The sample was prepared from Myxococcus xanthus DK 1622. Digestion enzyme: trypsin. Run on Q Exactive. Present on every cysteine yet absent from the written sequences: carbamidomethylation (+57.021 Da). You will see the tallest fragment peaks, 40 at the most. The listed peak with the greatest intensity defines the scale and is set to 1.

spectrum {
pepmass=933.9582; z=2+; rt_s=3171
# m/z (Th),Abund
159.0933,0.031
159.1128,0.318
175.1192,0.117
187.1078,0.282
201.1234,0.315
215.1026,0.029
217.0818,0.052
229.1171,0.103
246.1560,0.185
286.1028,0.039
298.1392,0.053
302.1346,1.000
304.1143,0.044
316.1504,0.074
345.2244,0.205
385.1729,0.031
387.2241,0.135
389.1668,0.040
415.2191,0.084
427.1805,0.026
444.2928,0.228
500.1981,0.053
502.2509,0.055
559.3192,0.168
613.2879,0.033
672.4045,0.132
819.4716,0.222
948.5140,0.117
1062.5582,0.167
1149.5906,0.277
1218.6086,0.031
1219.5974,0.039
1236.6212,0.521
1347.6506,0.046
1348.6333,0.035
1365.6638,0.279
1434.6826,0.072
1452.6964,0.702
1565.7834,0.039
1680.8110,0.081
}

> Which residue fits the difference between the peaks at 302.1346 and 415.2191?
The gap amounts to 113.0845; the matching residue is leucine or isoleucine (L/I) at residue mass 113.0841.

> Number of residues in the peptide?
17 residues in total.

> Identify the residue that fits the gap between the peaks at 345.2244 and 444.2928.
Observed difference: 99.0684. Matching residue: valine (V). Residue mass: 99.0684.

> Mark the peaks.
175.1192: y1 | 246.1560: y2 | 345.2244: y3 | 444.2928: y4 | 559.3192: y5 | 672.4045: y6 | 819.4716: y7 | 948.5140: y8 | 1062.5582: y9 | 1149.5906: y10 | 1236.6212: y11 | 1365.6638: y12 | 1452.6964: y13 | 1565.7834: y14 | 1680.8110: y15 | 187.1078: b2 | 302.1346: b3 | 415.2191: b4 | 502.2509: b5 | 1218.6086: y11-H2O | 1219.5974: y11-NH3 | 1347.6506: y12-H2O | 1348.6333: y12-NH3 | 1434.6826: y13-H2O | 613.2879: b6-H2O | 159.1128: a2 | 387.2241: a4 | 201.1234: int IS | 215.1026: int VD | 217.0818: int SE | 229.1171: int DI | 286.1028: int SES-H2O | 298.1392: int DIS-H2O | 304.1143: int SES | 316.1504: int DIS

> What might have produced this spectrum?
SVDISESSNEFLDVVAR (99%)

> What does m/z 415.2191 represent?
Identity of m/z 415.2191: b4 - the first 4 residues (SVDI), charge 1+.